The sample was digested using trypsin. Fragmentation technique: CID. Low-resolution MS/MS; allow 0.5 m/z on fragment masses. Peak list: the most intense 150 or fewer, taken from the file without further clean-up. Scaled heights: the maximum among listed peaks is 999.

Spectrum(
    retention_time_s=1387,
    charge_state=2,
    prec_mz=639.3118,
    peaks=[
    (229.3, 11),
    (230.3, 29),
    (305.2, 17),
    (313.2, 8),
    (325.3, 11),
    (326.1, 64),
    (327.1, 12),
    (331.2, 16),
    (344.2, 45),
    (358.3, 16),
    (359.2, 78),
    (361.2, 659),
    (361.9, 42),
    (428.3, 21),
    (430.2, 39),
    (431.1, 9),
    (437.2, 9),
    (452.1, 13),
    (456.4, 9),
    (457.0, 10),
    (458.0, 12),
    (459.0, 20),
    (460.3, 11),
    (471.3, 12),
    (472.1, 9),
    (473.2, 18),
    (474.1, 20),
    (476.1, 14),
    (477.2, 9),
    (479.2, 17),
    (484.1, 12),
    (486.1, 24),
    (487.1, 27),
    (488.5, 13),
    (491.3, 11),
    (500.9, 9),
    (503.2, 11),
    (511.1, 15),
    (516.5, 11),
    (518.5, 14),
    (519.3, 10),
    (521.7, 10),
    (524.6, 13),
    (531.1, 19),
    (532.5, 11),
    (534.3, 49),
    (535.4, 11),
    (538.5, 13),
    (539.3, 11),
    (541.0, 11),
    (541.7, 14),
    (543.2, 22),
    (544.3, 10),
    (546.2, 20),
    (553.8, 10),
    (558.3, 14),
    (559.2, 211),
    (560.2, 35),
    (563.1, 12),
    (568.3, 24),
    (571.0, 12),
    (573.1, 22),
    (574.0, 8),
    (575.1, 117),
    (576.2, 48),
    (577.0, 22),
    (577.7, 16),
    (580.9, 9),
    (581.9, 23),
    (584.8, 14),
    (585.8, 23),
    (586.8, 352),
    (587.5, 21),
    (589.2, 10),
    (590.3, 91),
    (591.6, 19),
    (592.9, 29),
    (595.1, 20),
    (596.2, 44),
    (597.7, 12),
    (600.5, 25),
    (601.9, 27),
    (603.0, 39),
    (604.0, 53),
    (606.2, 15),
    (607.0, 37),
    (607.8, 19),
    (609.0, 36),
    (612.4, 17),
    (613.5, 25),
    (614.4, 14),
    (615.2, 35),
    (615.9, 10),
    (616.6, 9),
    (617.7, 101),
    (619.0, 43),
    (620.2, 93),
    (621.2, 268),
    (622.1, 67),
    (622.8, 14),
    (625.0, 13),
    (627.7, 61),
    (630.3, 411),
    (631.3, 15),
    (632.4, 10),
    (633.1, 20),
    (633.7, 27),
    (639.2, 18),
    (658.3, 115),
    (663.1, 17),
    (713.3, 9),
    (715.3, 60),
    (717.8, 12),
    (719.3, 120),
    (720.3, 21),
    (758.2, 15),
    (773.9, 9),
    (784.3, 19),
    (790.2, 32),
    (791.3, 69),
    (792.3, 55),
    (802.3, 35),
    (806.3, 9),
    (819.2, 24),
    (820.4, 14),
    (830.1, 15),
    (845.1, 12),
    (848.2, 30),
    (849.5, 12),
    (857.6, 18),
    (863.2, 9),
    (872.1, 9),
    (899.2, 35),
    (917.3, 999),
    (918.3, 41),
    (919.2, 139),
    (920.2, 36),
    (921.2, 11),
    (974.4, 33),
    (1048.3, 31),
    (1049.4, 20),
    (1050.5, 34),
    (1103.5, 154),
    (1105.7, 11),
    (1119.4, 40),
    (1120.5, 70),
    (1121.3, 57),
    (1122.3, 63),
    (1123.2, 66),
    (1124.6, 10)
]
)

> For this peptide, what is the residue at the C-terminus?
It is arginine (R).

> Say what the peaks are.
b1 at 359.2, y3 at 361.2, b2 at 430.2, b2 iso1 at 431.1, b3 at 559.2, b3 iso1 at 560.2, y6 at 620.2, parent-H2O 2+ at 630.3, b4 at 658.3, b5 at 715.3, y7 at 719.3, y7 iso1 at 720.3, b6 at 802.3, b7 at 917.3, b7 iso1 at 918.3, y9 at 919.2, y9 iso1 at 920.2, b8 at 974.4, b9 at 1103.5

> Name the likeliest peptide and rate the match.
1) [+229.1629]-EAEVGSDGER (confidence 99%)

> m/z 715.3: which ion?
At m/z 715.3 the ion is b5, which denotes the first 5 residues (EAEVG), charge 1+.

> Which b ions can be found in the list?
b1, b2, b3, b4, b5, b6, b7, b8 and b9.

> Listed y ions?
y3, y6, y7 and y9.